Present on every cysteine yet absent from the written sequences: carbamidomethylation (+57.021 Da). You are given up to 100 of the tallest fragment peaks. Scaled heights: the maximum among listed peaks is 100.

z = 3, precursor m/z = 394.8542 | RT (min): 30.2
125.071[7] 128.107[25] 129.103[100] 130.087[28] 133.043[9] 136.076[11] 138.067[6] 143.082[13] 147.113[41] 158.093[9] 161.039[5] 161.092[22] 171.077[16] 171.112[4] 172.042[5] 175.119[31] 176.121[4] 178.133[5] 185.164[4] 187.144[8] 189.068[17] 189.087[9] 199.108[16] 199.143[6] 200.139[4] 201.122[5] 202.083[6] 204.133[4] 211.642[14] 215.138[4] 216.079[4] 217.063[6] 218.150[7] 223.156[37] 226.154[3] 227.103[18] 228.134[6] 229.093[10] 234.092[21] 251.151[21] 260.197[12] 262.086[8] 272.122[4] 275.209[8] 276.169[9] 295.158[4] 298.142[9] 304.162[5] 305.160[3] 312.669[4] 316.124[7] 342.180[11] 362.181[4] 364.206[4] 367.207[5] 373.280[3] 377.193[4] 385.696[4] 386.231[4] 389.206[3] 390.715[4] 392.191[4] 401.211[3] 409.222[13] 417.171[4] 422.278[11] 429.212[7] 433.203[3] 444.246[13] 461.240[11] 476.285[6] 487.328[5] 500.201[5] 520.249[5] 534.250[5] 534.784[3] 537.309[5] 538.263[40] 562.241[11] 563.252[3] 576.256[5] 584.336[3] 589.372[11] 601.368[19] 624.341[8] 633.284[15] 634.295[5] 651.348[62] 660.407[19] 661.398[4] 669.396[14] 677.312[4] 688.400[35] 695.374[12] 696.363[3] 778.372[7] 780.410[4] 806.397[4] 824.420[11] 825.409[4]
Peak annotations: y1-18 (129.103) | y1-17 (130.087) | a1 (133.043) | y1 (147.113) | y3^2 (211.642) | a2 (234.092) | b2 (262.086) | y2 (275.209) | y5-17^2 (304.162) | y5^2 (312.669) | y3 (422.278) | y8^2 (461.240) | y4 (537.309) | y5 (624.341) | y6 (695.374) | y7 (824.420)
Interpretation: CTPEASDFKK
Confidence: 99%
Modifications: only the fixed ones
Molecular formula: C50H79N13O18S
Monoisotopic mass: 1181.5387 Da
Error: +1.8 ppm
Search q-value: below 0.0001
From protein: Antennal-specific protein 3c (CSP7, Q3LB94)
Position in protein: 50-59
Probable second peptide in the scan: TSNNIIK [z=2] - b2 (189.087) | y2 (260.197) | y3 (373.280) | b4 (417.171) | y4 (487.328) | y5 (601.368) | y6 (688.400)

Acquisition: organism=Bombyx mori. Experimental condition: material: whole animal; time: pupa, day 3 post-pupation; stage: pupa. enzyme=trypsin. The measurements used Orbitrap Exploris 480 as the mass spectrometer and HCD for fragmentation.